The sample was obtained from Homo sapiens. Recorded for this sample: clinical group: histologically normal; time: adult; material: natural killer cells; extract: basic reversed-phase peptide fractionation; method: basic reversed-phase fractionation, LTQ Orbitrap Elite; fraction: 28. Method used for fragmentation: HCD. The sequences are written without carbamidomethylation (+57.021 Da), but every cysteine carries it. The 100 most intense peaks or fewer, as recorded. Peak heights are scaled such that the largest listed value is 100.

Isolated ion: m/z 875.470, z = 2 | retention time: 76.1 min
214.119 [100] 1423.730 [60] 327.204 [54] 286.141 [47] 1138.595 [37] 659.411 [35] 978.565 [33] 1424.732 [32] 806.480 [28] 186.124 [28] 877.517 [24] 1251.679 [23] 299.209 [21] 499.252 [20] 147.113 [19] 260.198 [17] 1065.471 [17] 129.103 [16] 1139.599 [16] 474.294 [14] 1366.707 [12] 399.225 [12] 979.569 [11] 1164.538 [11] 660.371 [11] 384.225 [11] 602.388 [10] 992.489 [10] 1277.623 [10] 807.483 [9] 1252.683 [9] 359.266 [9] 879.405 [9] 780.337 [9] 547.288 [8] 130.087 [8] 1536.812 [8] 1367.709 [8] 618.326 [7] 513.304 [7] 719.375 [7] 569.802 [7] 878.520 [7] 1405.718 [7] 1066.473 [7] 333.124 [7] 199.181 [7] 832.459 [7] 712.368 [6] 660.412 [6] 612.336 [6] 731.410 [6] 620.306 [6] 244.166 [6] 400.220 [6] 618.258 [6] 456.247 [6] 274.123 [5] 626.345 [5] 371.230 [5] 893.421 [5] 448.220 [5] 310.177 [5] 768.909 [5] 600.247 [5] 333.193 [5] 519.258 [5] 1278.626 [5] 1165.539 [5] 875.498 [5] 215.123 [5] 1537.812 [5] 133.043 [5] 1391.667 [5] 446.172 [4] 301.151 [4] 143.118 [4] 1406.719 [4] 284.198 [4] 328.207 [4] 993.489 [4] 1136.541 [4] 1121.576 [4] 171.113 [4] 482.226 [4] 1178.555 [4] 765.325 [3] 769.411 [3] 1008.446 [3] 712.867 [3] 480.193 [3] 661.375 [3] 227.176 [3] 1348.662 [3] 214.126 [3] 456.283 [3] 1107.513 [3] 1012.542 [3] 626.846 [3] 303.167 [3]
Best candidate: [Carbamyl]-GLIGDLCTAFGKDVLK
Estimated probability: 99%
Modifications: carbamylation on the N-terminus | Calculated monoisotopic mass: 1748.9131 Da | Cleavages seen: 14 of 15 | Organism: Homo sapiens | Observed mass: 1748.925 Da | Residues the ladder does not order: G1-L2
Fragment matches: y1 +K (147.113) | y2 +L (260.198) | y3 +V (359.266) | y4 +D (474.294) | y5 +K (602.388) | y6 +G (659.411) | y7 +F (806.480) | y8 +A (877.517) | y9 +T (978.565) | y10 +C (1138.595) | y10(2+) (569.802) | y11 +L (1251.679) | y11(2+) (626.345) | y12 +D (1366.707) | y13 +G (1423.730) | y13(2+) (712.368) | y14 +I (1536.812) | y14(2+) (768.909) | b2 +[Carbamyl]-GL (214.119) | b3 +I (327.204) | b4 +G (384.225) | b5 +D (499.252) | b6 +L (612.336) | b13 (1391.667) | y1-H2O (129.103) | y1-NH3 (130.087) | y4-H2O (456.283) | y10-NH3 (1121.576) | y13-H2O (1405.718) | a2 (186.124) | a3 (299.209) | int. IG-CO (143.118) | int. IG (171.113) | int. LI-CO (199.181) | int. LI (227.176) | int. LC (274.123) | int. LIG (284.198) | int. IGD (286.141) | int. GKD (301.151) | int. CTA (333.124) | int. FGK (333.193) | int. LIGD (399.225) | int. GKDV (400.220) | int. GDLC (446.172) | int. FGKD (448.220) | int. CTAF (480.193) | imm. C(cam) (133.043) | b2 iso1 (215.123) | b3 iso1 (328.207) | y11(2+) iso1 (626.846) | y6 iso1 (660.412) | y13(2+) iso1 (712.867) | y14(2+) iso1 (769.411) | y7 iso1 (807.483) | y8 iso1 (878.520) | y9 iso1 (979.569) | y10 iso1 (1139.599) | y11 iso1 (1252.683) | y12 iso1 (1367.709) | y13-H2O iso1 (1406.719) | y13 iso1 (1424.732) | y14 iso1 (1537.812)